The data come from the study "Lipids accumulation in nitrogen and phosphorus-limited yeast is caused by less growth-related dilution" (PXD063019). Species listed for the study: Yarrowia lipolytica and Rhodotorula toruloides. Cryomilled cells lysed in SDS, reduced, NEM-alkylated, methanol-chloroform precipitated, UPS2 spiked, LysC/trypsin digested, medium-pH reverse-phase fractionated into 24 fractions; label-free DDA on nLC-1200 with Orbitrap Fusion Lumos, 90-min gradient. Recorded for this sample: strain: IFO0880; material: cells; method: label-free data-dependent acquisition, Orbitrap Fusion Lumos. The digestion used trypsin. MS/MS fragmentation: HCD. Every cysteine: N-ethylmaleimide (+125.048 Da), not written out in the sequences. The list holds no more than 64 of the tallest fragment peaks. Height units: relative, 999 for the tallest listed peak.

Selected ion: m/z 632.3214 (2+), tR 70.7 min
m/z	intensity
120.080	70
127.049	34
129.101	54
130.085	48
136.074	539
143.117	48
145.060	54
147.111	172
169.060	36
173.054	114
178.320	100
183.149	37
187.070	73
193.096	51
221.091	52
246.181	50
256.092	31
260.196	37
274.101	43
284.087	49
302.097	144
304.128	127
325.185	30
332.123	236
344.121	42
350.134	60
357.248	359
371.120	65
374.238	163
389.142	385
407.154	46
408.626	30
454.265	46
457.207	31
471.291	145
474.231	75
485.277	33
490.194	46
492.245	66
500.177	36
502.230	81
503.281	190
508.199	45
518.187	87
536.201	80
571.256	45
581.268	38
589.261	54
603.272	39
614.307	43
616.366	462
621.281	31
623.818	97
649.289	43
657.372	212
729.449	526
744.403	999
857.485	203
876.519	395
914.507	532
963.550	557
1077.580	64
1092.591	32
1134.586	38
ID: EGYGLSWNPLK - 99%
Calculated mass: 1262.6295 Da
Precursor error: -1.0 ppm
Explained intensity: 51%
Cleavages seen: 10 of 10
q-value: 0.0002
Residues the ladder does not order: none
Peak annotations:
744.403	y6
136.074	imm(Y)
914.507	y8
389.142	b4-H2O
357.248	y3
332.123	b3-H2O
657.372	y5
857.485	y7
147.111	y1
471.291	y4
502.230	b5-H2O
187.070	b2
350.134	b3
129.101	y1-H2O
589.261	b6-H2O
221.091	internal GY
193.096	internal GY-CO
130.085	y1-NH3
407.154	b4
454.265	y4-NH3
1134.586	y10
260.196	y2
169.060	b2-H2O
325.185	internal NPL